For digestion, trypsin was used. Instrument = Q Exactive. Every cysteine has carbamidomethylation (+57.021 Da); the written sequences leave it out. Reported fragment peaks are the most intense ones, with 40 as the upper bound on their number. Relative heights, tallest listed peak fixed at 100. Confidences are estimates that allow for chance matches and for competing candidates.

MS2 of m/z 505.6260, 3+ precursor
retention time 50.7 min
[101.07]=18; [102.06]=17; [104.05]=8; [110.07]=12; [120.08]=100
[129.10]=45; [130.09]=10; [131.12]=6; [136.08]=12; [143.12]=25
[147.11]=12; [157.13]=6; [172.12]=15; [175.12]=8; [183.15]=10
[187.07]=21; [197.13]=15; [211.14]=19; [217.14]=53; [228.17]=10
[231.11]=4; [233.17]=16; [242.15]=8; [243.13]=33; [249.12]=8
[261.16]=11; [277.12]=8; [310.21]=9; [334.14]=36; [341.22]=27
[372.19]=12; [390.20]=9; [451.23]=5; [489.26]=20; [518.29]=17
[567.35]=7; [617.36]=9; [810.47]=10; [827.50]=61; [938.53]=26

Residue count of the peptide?
Number of residues: 13.

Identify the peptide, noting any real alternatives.
#1 LGEFLQPLVKENK (confidence 0.98)

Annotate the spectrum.
147.11 y1, 261.16 y2, 390.20 y3, 518.29 y4, 617.36 y5, 827.50 y7, 129.10 y1-H2O, 130.09 y1-NH3, 372.19 y3-H2O, 810.47 y7-NH3, 938.53 y8-NH3, 143.12 a2, 183.15 int. PL-CO, 187.07 int. GE, 211.14 int. PL, 228.17 int. VK, 242.15 int. LQ, 249.12 int. EF-CO, 277.12 int. EF, 310.21 int. PLV, 334.14 int. GEF, 567.35 int. PLVKE, 101.07 Q immonium, 102.06 E immonium, 120.08 F immonium

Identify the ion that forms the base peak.
The m/z 120.08 peak is F immonium, meaning the immonium ion of phenylalanine.